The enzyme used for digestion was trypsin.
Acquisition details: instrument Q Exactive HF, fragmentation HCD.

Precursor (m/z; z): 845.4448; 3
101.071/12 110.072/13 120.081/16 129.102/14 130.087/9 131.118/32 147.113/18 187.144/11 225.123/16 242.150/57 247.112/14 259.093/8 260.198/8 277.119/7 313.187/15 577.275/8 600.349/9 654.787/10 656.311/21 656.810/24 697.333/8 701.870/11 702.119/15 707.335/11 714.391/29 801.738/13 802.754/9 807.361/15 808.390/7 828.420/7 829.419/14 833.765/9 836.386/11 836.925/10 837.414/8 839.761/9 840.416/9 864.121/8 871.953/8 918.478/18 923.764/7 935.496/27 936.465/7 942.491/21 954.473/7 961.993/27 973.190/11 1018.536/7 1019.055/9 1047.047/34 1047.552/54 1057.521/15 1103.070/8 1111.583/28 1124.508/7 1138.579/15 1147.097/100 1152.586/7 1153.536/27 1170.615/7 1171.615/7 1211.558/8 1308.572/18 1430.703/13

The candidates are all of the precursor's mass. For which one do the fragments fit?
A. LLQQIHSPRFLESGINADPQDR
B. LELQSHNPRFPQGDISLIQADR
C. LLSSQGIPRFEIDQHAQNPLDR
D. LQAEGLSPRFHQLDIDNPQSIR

Option D.

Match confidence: 99%
Peak annotations:
Imm-Q	101.071
Imm-H	110.072
Imm-F	120.081
b2-NH3	225.123
b2	242.150
b3	313.187
y5	600.349
y6	714.391
y7	829.419
prec-NH3^3	839.761
y15^2	918.478
b9-NH3	935.496
y8	942.491
y16^2	961.993
y17^2	1018.536
y18^2	1047.047
y18^2+i	1047.552
y9	1057.521
y19-NH3^2	1103.070
y19^2	1111.583
y20-NH3^2	1138.579
y20^2	1147.097
y10-H2O	1152.586
y10	1170.615
b21-H2O^2	1171.615